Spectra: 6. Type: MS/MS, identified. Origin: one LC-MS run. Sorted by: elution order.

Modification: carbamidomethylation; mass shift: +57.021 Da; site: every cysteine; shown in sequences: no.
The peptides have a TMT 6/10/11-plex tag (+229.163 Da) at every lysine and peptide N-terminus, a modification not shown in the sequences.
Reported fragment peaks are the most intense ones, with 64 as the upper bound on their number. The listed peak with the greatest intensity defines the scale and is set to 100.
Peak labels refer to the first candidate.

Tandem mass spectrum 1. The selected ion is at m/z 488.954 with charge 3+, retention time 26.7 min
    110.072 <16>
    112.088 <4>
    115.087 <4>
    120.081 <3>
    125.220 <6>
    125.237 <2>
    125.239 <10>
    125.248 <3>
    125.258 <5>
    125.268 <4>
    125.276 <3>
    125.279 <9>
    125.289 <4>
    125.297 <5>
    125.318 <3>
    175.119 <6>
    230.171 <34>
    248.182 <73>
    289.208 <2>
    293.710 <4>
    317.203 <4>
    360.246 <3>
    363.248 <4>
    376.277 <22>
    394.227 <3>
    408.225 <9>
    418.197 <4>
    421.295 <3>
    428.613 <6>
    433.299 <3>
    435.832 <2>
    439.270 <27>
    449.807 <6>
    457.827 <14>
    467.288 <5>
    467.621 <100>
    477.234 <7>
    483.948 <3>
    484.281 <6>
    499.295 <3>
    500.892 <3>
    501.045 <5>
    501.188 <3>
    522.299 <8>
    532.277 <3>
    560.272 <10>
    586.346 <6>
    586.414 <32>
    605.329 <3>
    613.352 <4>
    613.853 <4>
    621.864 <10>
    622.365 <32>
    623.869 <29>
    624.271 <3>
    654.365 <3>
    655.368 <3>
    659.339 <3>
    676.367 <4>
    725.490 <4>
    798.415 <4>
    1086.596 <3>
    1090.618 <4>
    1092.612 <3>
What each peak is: Imm-R-NH3 = 112.088, cleaved tag = 230.171, a1 = 289.208, y3²⁺ = 293.710, b1 = 317.203, y4-NH3²⁺ = 363.248, y1 = 376.277, y5²⁺ = 421.295, p-CH4SO³⁺ = 467.621, b2 = 477.234, b3-CH4SO = 560.272, y3 = 586.414, b3 = 624.271, b4-CH4SO = 659.339, y4-NH3 = 725.490
Top hit: SCM[Oxidation]VRPLK (90%)
Bond coverage: 5 of 7
Protein match: Aldehyde dehydrogenase (aldh3a2b, A0A8C5BA97)
Order not shown by the fragments: V4-R5, P6-L7

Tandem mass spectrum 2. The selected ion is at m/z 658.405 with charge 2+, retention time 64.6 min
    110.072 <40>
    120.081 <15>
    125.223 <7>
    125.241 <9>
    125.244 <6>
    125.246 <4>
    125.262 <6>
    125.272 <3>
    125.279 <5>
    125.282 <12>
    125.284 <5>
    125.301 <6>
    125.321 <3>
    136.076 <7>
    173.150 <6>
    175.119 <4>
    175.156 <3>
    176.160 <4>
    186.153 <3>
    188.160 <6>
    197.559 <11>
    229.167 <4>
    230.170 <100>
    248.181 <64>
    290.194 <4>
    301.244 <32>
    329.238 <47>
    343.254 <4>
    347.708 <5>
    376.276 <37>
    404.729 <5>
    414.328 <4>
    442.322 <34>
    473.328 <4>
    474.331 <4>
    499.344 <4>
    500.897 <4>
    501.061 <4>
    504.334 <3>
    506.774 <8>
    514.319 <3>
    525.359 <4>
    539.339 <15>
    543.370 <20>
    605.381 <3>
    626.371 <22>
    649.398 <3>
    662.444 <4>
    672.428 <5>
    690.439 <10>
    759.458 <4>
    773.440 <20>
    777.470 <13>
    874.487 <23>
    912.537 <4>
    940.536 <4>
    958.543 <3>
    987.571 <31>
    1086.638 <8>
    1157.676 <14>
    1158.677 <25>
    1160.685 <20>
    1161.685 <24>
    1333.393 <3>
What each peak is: Imm-F = 120.081, Imm-Y = 136.076, cleaved tag = 230.170, a1 = 301.244, b1 = 329.238, y1 = 376.276, a2 = 414.328, b2 = 442.322, b3-H2O = 525.359, y2 = 539.339, b3 = 543.370, y3 = 626.371, p-H2O²⁺ = 649.398, a4 = 662.444, b4-H2O = 672.428, b4 = 690.439, b5-H2O = 759.458, y4 = 773.440, b5 = 777.470, y5 = 874.487, a6 = 912.537, b6 = 940.536, y6 = 987.571
Top hit: VLTFSYK (99%)
Bond coverage: 6 of 6
Protein match: Tripeptidyl-peptidase 2 (tpp2, A0A8C5B0P7)
Order not shown by the fragments: none

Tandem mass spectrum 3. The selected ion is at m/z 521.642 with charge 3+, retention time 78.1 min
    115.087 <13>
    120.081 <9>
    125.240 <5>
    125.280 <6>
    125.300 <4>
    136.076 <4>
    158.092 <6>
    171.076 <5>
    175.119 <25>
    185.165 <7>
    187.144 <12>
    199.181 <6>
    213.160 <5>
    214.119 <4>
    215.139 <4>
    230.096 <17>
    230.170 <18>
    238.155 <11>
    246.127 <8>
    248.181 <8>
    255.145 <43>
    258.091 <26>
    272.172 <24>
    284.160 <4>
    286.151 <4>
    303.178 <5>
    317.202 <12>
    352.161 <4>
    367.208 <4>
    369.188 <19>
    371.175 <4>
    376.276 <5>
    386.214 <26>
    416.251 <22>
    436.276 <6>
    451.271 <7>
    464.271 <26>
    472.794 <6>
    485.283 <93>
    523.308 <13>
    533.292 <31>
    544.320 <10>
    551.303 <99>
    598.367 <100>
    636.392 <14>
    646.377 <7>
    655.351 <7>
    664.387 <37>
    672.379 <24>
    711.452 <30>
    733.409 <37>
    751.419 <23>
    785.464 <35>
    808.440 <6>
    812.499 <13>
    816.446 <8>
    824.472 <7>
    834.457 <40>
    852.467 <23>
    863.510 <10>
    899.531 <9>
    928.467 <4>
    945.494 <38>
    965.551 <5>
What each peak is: Imm-F = 120.081, y1-NH3 = 158.092, y1 = 175.119, internal LV-CO = 185.165, internal TL-CO = 187.144, internal LV = 213.160, internal VN = 214.119, internal TL = 215.139, cleaved tag = 230.170, y2-NH3 = 255.145, y2 = 272.172, b1 = 317.202, y3-NH3 = 369.188, y3 = 386.214, a2 = 436.276, b2 = 464.271, y4 = 485.283, a3 = 523.308, b3-H2O = 533.292, b3 = 551.303, y5 = 598.367, a4 = 636.392, b4-H2O = 646.377, b4 = 664.387, y6 = 711.452, b5-H2O = 733.409, b5 = 751.419, y7 = 812.499, a6 = 824.472, b6-H2O = 834.457, b6 = 852.467, y8 = 899.531, b7 = 965.551
Top hit: SFSLSTLLVNPR (99%)
Bond coverage: 11 of 11
Protein match: N-acyl-aromatic-L-amino acid amidohydrolase (LOC115540377, A0A8C5F5U7)
Order not shown by the fragments: none

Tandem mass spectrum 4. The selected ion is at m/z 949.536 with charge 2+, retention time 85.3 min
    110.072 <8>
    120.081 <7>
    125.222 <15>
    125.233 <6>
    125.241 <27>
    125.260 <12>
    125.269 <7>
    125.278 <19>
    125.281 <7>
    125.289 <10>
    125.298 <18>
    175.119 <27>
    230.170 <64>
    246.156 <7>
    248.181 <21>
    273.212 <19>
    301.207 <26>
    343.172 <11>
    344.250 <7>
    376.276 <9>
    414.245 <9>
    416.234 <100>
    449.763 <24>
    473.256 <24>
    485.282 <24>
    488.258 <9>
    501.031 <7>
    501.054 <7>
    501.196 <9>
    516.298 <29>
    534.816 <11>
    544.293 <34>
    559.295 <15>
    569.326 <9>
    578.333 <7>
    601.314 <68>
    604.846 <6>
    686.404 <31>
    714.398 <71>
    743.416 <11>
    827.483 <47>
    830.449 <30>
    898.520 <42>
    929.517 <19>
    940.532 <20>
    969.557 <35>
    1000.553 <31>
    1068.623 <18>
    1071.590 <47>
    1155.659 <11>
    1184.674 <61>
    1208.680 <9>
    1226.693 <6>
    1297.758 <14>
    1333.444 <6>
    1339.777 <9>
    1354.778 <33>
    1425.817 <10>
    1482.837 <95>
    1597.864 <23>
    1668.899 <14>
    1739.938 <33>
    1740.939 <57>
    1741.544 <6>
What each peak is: y1 = 175.119, cleaved tag = 230.170, y2 = 246.156, a1 = 273.212, b1 = 301.207, y3-NH3 = 343.172, b2 = 416.234, b3 = 473.256, y4 = 488.258, a4 = 516.298, b4 = 544.293, y5 = 559.295, b5 = 601.314, a6 = 686.404, b6 = 714.398, y7 = 743.416, b7 = 827.483, y8 = 830.449, b8 = 898.520, y9 = 929.517, p-H2O²⁺ = 940.532, b9 = 969.557, y10 = 1000.553, b10 = 1068.623, y11 = 1071.590, b11 = 1155.659, y12 = 1184.674, b12-H2O = 1208.680, b12 = 1226.693, y13 = 1297.758, b13 = 1339.777, y14 = 1354.778, y15 = 1425.817, y16 = 1482.837, y17 = 1597.864
Top hit: ADGAGILAAVSALAQNAR (99%)
Bond coverage: 16 of 17
Protein match: NADH-ubiquinone oxidoreductase 75 kDa subunit, mitochondrial (LOC115542279, A0A8C5BI75)
Order not shown by the fragments: Q15-N16

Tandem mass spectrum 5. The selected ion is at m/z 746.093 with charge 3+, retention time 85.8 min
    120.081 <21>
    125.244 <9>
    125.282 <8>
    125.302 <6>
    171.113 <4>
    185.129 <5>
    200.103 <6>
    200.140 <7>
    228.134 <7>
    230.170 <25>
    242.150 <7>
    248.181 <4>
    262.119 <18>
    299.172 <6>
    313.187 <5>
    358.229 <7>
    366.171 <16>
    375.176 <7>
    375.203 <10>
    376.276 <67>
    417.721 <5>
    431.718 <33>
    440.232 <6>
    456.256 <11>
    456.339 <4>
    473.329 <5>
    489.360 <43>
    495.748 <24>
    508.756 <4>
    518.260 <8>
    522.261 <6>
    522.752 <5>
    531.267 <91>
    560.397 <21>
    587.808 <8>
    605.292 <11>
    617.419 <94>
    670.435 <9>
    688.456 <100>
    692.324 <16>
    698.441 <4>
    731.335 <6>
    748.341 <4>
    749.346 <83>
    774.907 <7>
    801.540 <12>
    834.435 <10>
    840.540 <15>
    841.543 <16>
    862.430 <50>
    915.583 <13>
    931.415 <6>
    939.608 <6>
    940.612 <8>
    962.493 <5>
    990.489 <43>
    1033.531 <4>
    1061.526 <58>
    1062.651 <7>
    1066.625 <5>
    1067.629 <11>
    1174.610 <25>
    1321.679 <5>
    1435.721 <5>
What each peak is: Imm-F = 120.081, internal GL = 171.113, internal AL = 185.129, internal QA = 200.103, internal NI-CO = 200.140, internal NI = 228.134, cleaved tag = 230.170, internal LQ = 242.150, internal FN = 262.119, internal GLQ = 299.172, internal LQA = 313.187, b1 = 358.229, internal LFN = 375.203, y1 = 376.276, y2 = 489.360, b2 = 518.260, y3 = 560.397, b3 = 605.292, y4 = 617.419, y5 = 688.456, b4 = 692.324, b5-H2O = 731.335, b5 = 749.346, y6 = 801.540, a6 = 834.435, b6 = 862.430, y7 = 915.583, a7 = 962.493, b7 = 990.489, a8 = 1033.531, b8 = 1061.526, y8 = 1062.651, b9 = 1174.610, b10 = 1321.679, b11 = 1435.721
Top hit: QCSSGLQALFNIAGAIK (99%)
Bond coverage: 16 of 16
Protein match: Acetyl-CoA acyltransferase 1 (ACAA1, A0A8C4ZE19)
Order not shown by the fragments: none
Apparently also in the isolation window: LIVDLGVVQPTLSVLPPSR [z=3] - y4 = 456.256, b2 = 456.339, b4 = 670.435, b6 = 840.540, b7 = 939.608, y10 = 1066.625

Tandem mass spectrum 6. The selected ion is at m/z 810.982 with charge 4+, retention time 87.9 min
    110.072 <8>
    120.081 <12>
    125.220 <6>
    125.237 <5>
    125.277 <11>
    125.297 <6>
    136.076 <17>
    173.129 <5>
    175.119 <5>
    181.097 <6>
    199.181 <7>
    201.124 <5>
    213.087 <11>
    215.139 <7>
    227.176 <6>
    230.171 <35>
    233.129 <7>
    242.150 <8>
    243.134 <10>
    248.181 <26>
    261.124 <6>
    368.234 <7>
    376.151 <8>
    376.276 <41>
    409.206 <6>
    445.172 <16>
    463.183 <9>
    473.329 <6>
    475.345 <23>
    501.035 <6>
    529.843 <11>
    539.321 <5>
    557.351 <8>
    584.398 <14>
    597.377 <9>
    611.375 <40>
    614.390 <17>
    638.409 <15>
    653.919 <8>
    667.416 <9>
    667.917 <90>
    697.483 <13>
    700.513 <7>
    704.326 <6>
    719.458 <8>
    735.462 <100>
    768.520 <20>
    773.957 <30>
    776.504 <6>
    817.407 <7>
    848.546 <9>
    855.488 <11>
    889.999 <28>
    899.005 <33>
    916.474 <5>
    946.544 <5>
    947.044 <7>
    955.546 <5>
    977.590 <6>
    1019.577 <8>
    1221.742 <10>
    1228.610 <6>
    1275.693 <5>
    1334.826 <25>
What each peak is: Imm-F = 120.081, Imm-Y = 136.076, internal SL-CO = 173.129, internal IL-CO = 199.181, internal SL = 201.124, internal PD = 213.087, internal LE-CO = 215.139, internal IL = 227.176, cleaved tag = 230.171, internal PY-CO = 233.129, internal LQ = 242.150, internal LE = 243.134, internal PY = 261.124, y4²⁺ = 368.234, internal PDY = 376.151, y1 = 376.276, internal PDYS = 463.183, y2 = 475.345, b5²⁺ = 529.843, b6²⁺ = 611.375, y3 = 638.409, b7²⁺ = 667.917, b2 = 700.513, internal PDYSLQ = 704.326, y4 = 735.462, b9²⁺ = 773.957, y5 = 848.546, b10²⁺ = 855.488, b11-H2O²⁺ = 889.999, b11²⁺ = 899.005, b12-H2O²⁺ = 946.544, b12-H2O²⁺+i = 947.044, b12²⁺ = 955.546, y6 = 977.590, b13²⁺ = 1019.577, b6 = 1221.742, b7 = 1334.826
Top hit: KLPFNYIPDYSLQILELPYVK (99%)
Bond coverage: 15 of 20
Protein match: Serpin peptidase inhibitor, clade B (ovalbumin), member 1 (LOC115555558, A0A8C5FPA2)
Order not shown by the fragments: K1-L2, P3-N5, P8-D9

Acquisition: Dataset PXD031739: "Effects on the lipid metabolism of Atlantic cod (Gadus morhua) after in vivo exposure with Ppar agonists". The origin of the sample is Gadus morhua. Juvenile male Atlantic cod were injected with the Ppar agonists WY-14,643 or GW501516 at low and high dose, or with solvent control. Liver proteomics with TMT 10-plex labelling was used to study effects on lipid metabolism. Liver lysed in urea, trypsin digested, TMT 10-plex labelled, high-pH reversed-phase fractionated into 8 fractions, 2-hour nano-LC gradient, Q Exactive HF. enzyme=trypsin. These are HCD spectra.